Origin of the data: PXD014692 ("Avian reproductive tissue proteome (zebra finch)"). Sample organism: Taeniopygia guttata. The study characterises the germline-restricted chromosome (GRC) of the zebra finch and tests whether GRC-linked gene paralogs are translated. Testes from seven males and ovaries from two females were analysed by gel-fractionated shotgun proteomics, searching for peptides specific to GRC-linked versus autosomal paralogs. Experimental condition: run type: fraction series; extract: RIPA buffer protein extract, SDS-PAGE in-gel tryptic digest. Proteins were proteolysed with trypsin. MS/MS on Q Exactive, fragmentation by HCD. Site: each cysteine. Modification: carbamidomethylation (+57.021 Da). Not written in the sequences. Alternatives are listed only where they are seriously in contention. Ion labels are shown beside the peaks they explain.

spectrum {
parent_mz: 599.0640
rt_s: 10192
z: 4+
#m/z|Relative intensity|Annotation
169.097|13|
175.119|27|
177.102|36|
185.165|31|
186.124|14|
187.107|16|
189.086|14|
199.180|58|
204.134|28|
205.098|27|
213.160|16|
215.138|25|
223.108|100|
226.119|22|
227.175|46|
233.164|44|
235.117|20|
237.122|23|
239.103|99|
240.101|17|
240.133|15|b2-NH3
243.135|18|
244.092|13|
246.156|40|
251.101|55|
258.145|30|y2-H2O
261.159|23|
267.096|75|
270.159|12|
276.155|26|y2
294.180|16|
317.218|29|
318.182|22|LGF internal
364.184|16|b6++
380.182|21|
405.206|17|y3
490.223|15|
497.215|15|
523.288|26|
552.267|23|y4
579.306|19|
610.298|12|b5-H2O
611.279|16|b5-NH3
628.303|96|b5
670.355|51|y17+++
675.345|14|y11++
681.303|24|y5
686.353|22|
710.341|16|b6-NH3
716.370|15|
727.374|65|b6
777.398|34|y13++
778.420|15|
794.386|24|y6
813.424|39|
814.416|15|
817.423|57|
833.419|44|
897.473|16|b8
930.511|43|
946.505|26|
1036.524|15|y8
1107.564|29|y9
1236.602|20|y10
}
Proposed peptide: KQQQDVLGFLEANKIEFEEK - 99%
Modified residues: none; Molecular formula: C107H169N27O35; Calculated monoisotopic mass: 2392.2274 Da; Backbone bonds with an ion: 14 of 19; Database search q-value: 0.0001